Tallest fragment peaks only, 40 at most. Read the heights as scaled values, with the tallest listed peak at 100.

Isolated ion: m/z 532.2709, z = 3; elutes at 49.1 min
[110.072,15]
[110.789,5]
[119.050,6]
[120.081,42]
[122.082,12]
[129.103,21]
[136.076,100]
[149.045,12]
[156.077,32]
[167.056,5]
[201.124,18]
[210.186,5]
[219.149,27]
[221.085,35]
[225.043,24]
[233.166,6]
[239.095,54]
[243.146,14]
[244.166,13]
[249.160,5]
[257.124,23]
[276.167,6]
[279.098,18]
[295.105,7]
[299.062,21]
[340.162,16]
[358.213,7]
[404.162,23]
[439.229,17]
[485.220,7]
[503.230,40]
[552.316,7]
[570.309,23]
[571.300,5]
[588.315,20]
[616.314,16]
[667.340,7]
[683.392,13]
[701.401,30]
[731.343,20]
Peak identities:
156.077: y1 +H
257.124: y2 +T
404.162: y3 +M[Oxidation]
503.230: y4 +V
616.314: y5 +L
731.343: y6 +D
243.146: b2 +KN
588.315: b5 +TPF
701.401: b6 +L
340.162: y3-CH4SO
439.229: y4-CH4SO
485.220: y4-H2O
552.316: y5-CH4SO
667.340: y6-CH4SO
570.309: b5-H2O
683.392: b6-H2O
279.098: int(YD)
358.213: int(PFL)
110.072: imm. H
120.081: imm. F
136.076: imm. Y
Ranking: {"KNTPFLYDLVM[Oxidation]TH": "secure, 99%"}
Elemental formula: C73H111N17O21S
Precursor error: +3.0 ppm
Intensity explained: 63%
Bonds covered: 9 of 12
Residues the ladder does not order: K1-N2, T3-F5

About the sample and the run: Sample: Homo sapiens. Method used for fragmentation: HCD.